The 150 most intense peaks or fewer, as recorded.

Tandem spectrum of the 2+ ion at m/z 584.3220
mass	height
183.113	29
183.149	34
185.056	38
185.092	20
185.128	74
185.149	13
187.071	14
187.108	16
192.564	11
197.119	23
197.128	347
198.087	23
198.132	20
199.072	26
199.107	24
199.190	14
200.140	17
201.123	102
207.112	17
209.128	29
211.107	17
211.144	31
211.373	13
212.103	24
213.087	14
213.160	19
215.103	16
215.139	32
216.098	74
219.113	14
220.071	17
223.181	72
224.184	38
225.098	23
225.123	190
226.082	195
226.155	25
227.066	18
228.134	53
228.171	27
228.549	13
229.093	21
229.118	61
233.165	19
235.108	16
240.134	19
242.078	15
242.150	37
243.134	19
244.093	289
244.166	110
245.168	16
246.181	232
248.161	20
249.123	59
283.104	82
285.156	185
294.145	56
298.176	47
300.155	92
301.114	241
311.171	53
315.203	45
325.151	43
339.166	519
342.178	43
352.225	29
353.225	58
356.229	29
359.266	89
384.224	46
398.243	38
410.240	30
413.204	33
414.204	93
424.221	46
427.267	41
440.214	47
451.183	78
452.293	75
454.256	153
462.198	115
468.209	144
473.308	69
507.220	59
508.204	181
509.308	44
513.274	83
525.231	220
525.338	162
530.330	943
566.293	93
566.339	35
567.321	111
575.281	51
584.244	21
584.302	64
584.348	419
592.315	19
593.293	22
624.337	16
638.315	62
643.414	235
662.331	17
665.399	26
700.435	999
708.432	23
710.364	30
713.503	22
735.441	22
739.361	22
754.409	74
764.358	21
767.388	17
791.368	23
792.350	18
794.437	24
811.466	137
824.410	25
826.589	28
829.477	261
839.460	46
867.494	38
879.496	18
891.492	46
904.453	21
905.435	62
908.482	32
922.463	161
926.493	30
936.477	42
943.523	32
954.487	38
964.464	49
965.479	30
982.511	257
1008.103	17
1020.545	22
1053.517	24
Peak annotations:
* 246.18 = y2
* 359.27 = y3
* 473.31 = y4
* 530.33 = y5
* 643.41 = y6
* 700.44 = y7
* 829.48 = y8
* 943.52 = y9
* 225.12 = b2
* 339.17 = b3
* 468.21 = b4
* 525.23 = b5
* 638.32 = b6
* 922.46 = b9
* 228.17 = y2-H2O
* 811.47 = y8-H2O
* 926.49 = y9-NH3
* 207.11 = b2-H2O
* 451.18 = b4-NH3
* 507.22 = b5-H2O
* 508.20 = b5-NH3
* 791.37 = b8-H2O
* 792.35 = b8-NH3
* 904.45 = b9-H2O
* 905.44 = b9-NH3
* 197.13 = a2
* 311.17 = a3
* 440.21 = a4
* 187.07 = int(EG)
* 200.14 = int(LN-CO)
* 213.16 = int(LV)
* 216.10 = int(NE-CO)
* 226.08 = int(NE-H2O)
* 228.13 = int(LN)
* 244.09 = int(NE)
* 283.10 = int(NEG-H2O)
* 285.16 = int(LGN)
* 300.16 = int(EGL)
* 301.11 = int(NEG)
* 342.18 = int(GLGN)
* 384.22 = int(GNLV)
* 398.24 = int(LGNL)
* 198.13 = a2 M+1
Call: (pyro)-QLNEGLGNLVK 99%
Molecular formula: C51H86N14O17; Calculated monoisotopic mass: 1166.6295 Da; Precursor error: -0.1 ppm; Backbone bonds with an ion: 8 of 10; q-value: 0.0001; Organism: Saccharomyces cerevisiae; Residues the ladder does not order: Q1-L2, V10-K11

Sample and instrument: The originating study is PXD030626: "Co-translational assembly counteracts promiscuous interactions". Source species: Saccharomyces cerevisiae. The study asks whether structural motifs in yeast nucleoporins drive co-translational assembly of nuclear pore subcomplexes. Quantitative mass spectrometry of StrepII-tagged Nsp1 pull-downs compared complex composition between Nup57 wild-type and Nup57 mutant strains (alpha-beta domain deletion and CCS1 chimeras with Nup82). The sample: material: affinity pull-down eluate. Digested with trypsin. The instrument was Orbitrap Fusion Lumos. Charge deconvolution was applied to those fragments whose charge was readable.